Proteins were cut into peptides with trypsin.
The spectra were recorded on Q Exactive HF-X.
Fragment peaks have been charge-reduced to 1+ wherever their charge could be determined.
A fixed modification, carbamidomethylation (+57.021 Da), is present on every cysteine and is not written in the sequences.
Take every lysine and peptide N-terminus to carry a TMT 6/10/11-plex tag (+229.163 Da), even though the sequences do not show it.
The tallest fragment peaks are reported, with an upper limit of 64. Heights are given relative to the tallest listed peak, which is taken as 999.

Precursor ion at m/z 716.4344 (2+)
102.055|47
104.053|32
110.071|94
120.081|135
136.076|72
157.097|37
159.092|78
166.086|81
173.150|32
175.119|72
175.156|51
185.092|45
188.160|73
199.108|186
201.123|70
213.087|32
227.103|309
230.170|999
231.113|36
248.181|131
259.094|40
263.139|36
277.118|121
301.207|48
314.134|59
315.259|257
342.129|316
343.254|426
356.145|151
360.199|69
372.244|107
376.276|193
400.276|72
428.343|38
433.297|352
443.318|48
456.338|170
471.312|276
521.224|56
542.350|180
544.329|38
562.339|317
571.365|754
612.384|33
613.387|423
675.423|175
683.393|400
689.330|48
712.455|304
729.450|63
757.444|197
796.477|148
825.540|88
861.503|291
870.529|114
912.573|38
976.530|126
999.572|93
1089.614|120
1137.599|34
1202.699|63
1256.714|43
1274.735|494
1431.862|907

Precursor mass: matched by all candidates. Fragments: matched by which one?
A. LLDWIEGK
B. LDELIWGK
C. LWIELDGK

A, sequence LLDWIEGK. Ion types: b and y; matched: 13 for A, 5 for B and 5 for C.

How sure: 99%
Fragment annotation: 376.276 = y1 | 433.297 = y2 | 562.339 = y3 | 675.423 = y4 | 861.503 = y5 | 976.530 = y6 | 1089.614 = y7 | 343.254 = b1 | 456.338 = b2 | 571.365 = b3 | 757.444 = b4 | 870.529 = b5 | 999.572 = b6 | 544.329 = y3-H2O | 315.259 = a1 | 428.343 = a2 | 729.450 = a4 | 1431.862 = p | 102.055 = imm(E) | 159.092 = imm(W) | 230.170 = intact tag